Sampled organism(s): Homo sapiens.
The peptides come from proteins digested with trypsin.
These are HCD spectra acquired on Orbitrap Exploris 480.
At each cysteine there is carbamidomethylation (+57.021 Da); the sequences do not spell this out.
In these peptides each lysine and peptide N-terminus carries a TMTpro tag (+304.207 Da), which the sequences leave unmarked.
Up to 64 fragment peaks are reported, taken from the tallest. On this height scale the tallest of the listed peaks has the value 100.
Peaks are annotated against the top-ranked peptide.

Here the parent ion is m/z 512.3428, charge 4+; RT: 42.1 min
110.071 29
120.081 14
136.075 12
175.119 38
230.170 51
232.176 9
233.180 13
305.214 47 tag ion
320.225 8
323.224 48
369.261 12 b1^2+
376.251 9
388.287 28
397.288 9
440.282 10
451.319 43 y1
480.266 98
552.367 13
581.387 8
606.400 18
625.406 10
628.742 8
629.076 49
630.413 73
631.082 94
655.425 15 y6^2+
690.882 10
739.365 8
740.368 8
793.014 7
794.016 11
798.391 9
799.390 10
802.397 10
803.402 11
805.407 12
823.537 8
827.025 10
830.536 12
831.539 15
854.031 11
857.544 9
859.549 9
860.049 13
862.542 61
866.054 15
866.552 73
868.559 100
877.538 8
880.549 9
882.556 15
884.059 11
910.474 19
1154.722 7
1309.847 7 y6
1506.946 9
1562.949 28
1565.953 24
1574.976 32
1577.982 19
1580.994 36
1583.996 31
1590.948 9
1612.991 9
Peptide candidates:
* KLQANKK - 85%
Precursor mass error: -2.3 ppm | Intensity explained: 8% | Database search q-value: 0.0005 | Order not shown by the fragments: L2-K6